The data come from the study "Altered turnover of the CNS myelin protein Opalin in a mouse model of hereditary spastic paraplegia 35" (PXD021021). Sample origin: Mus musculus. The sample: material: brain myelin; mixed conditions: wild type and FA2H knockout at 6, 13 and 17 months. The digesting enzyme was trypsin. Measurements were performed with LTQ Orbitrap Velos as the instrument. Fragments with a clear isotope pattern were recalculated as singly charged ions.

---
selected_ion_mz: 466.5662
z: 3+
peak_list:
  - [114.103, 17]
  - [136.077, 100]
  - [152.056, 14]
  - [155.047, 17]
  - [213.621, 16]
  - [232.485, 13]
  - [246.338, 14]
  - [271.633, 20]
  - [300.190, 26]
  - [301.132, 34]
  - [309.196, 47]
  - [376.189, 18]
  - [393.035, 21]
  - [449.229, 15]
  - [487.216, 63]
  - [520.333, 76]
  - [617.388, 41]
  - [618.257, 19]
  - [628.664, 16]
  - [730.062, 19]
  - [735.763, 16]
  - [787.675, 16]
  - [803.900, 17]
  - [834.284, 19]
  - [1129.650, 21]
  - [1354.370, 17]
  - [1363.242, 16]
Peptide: YHWMYPGSK(+229.16) (98%)
PTMs: a TMT 6/10/11-plex tag on K9; Molecular formula: C64[13C]4H93N14[15N]O15S; Calculated mass: 1396.6801 Da; Cleavages seen: 5 of 8; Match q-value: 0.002; Protein match: Neuronal membrane glycoprotein M6-b (Gpm6b, P35803); Protein positions: 32-40; Protein's organism: Mus musculus; Precursor neutral mass: 1396.677 Da
Peak annotations: 136.077 (imm. Y), 300.190 (y4-H2O 2+), 301.132 (b2), 309.196 (y4 2+), 487.216 (b3), 520.333 (y3), 617.388 (y4), 618.257 (b4)